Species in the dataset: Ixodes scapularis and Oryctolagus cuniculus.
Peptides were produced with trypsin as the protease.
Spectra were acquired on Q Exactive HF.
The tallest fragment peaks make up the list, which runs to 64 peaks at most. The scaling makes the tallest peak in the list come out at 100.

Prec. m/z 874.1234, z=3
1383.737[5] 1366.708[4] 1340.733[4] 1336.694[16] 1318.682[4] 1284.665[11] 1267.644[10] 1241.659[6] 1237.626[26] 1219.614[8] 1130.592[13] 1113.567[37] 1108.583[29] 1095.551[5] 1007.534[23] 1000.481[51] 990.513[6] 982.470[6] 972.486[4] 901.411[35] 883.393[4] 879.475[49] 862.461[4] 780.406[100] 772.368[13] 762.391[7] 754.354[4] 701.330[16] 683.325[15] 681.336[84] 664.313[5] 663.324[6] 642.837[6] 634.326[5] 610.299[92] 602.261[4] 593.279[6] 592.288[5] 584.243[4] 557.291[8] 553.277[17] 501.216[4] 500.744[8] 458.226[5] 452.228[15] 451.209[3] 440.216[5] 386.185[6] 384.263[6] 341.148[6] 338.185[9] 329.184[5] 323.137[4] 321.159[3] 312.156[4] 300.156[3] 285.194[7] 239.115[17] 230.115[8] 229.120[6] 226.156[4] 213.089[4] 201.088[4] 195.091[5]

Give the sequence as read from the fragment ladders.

Precursor m/z 874.1234, charge 3+, neutral mass 2619.348 Da.

Take water plus a proton (19.018) as the start and read the y series from the C-terminus:
y2 338.185: +319.167 = a gap, perhaps R + Y
y3 452.228: +114.043 = N
y4 553.277: +101.049 = T
y5 610.299: +57.022 = G
y6 681.336: +71.037 = A
y7 780.406: +99.070 = V
y8 879.475: +99.069 = V
y9 1007.534: +128.059 = Q
y10 1108.583: +101.049 = T
y11 1237.626: +129.043 = E
y12 1336.694: +99.068 = V
From the final y ion to the whole peptide (MH+): 1283.66 = an unread stretch

b fragments, read from the N-terminus, starting with one proton (1.007):
b2 239.115: +238.108 = a gap, perhaps H + T
b3 386.185: +147.070 = F
b4 501.216: +115.031 = D
b5 602.261: +101.045 = T
b6 701.330: +99.069 = V
b7 772.368: +71.038 = A
b8 901.411: +129.043 = E
b9 1000.481: +99.070 = V
b10 1113.567: +113.086 = L/I
b11 1284.665: +171.098 = K(+43.01)
b12 1383.737: +99.072 = V

Result: <238.108>FDTVAEVLK(carb)VETQVVAGTN<319.167>, incomplete where a mass is shown. L stands for leucine or isoleucine, which have the same mass.

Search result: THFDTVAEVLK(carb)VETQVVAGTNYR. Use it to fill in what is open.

TH weighs 238.107, for the gap of 238.108.
YR weighs 319.164, for the gap of 319.167.
Peptide mass: 2619.329 Da (calculated).

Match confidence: 0.90
Marked peaks:
y_2	338.19
y_3	452.23
y_4	553.28
y_5	610.30
y_6	681.34
y_7	780.41
y_8	879.48
y_9	1007.53
y_10	1108.58
y_11	1237.63
y_12	1336.69
b_2	239.12
b_3	386.19
b_4	501.22
b_5	602.26
b_6	701.33
b_7	772.37
b_8	901.41
b_8 2+	451.21
b_9	1000.48
b_9 2+	500.74
b_10	1113.57
b_10 2+	557.29
b_11	1284.67
b_11 2+	642.84
b_12	1383.74
y_2-NH3	321.16
y_5-H2O	592.29
y_6-H2O	663.32
y_6-NH3	664.31
y_7-H2O	762.39
y_9-NH3	990.51
y_11-H2O	1219.61
y_12-H2O	1318.68
b_6-H2O	683.33
b_7-H2O	754.35
b_8-H2O	883.39
b_9-H2O	982.47
b_10-H2O	1095.55
b_11-NH3	1267.64
b_11-NH3 2+	634.33
b_12-NH3	1366.71
a_9	972.49
internal AE	201.09
internal EV	229.12
internal TQ	230.12
internal LK(carb)	285.19
internal VAE	300.16
internal TQV	329.18
internal VLK(carb)	384.26
internal VETQ	458.23